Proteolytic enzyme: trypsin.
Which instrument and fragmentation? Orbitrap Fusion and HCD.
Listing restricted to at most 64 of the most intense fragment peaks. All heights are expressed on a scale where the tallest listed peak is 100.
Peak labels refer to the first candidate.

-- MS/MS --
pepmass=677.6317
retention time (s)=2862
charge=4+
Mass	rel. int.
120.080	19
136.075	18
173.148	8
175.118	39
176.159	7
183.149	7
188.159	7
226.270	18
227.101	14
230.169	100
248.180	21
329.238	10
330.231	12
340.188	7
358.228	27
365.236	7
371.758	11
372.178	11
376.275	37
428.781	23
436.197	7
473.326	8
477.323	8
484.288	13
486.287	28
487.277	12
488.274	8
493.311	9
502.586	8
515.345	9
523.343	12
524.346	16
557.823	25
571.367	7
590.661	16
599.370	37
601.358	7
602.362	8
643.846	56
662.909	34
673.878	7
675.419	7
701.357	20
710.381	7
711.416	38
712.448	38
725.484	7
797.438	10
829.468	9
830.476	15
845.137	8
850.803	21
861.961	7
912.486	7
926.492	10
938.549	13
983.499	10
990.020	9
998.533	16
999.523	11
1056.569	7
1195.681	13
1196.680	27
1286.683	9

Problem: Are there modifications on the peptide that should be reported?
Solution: Yes, it carries a TMT 6/10/11-plex tag on the N-terminus, deamidation on N10 and a TMT 6/10/11-plex tag on K18.

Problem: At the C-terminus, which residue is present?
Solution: R, arginine.

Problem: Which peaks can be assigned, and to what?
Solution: y1 = 175.118, y4^2+ = 371.758, y5^2+ = 428.781, y7^2+ = 557.823, y9 = 1286.683, y9^2+ = 643.846, y10^2+ = 701.357, y13^3+ = 590.661, y15^2+ = 998.533, b1 = 358.228, b2 = 486.287, b3 = 599.370, b4 = 712.448, b6 = 938.549, b10^2+ = 711.416, b12^2+ = 797.438, b13^2+ = 861.961, b14^2+ = 926.492, b15^2+ = 983.499, b18^3+ = 845.137, y2-NH3 = 515.345, y4-NH3 = 725.484, y15-NH3^2+ = 990.020, a1 = 330.231, internal-PE = 227.101, internal-IPE = 340.188, internal-LVRN[Deamidated] = 484.288, internal-PELVRN[Deamidated] = 710.381, tag ion = 230.169

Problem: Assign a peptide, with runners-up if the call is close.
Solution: [TMT6plex]-QQLIPELVRN[Deamidated]GDEENPLK[TMT6plex]R 99%

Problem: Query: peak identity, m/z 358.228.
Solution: At m/z 358.228: b1, corresponding to the first residue (Q), charge 1+.

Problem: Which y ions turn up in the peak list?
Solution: y1, y4, y5, y7, y9, y10, y13 and y15.

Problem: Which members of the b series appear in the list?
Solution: b1, b2, b3, b4, b6, b10, b12, b13, b14, b15 and b18.